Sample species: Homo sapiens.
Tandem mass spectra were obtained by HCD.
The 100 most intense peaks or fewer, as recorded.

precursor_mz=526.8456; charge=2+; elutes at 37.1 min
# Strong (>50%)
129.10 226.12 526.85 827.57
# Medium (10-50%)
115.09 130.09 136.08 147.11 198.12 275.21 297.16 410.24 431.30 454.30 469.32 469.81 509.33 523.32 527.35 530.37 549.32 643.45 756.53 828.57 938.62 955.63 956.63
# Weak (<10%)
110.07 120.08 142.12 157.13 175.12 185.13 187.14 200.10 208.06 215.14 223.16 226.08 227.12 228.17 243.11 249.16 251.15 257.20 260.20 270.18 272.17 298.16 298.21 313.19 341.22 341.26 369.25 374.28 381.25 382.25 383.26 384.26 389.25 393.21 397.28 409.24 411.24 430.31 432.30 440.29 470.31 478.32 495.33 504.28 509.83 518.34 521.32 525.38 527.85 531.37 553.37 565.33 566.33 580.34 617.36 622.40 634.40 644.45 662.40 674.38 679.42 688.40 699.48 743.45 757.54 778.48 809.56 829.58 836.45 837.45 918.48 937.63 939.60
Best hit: PQALIVGVKK
Assignment confidence: 99%
Competing matches: none
Molecular formula: C49H89N13O12 | Calculated monoisotopic mass: 1051.6754 Da | Matched intensity: 74% | Precursor neutral mass: 1051.677 Da
Ions assigned:
y1	147.11
y2	275.21
y3	374.28
y4	431.30
y5	530.37
y6	643.45
y7	756.53
y8	827.57
y9	955.63
y9^2	478.32
b2	226.12
b3	297.16
b4	410.24
b5	523.32
b6	622.40
b7	679.42
b8	778.48
y1-18	129.10
y1-17	130.09
y2-18	257.20
y9-17^2	469.81
b4-17	393.21
a2	198.12
a4	382.25
a5	495.33
p-17^2	518.34
p^2	526.85
internal AL-28	157.13
internal AL	185.13
internal QA	200.10
internal VK	228.17
internal IVG	270.18
internal ALI	298.21
internal QAL	313.19
internal IVGV	369.25
internal VGVK	384.26
internal ALIV	397.28
b2 M+1	227.12
b3 M+1	298.16
b4 M+1	411.24
y4 M+1	432.30
y9-17^2 M+1	470.31
p^2 M+1	527.35
p^2 M+2	527.85
y5 M+1	531.37
y6 M+1	644.45
y7 M+1	757.54
y8 M+1	828.57
y8 M+2	829.58
y9 M+1	956.63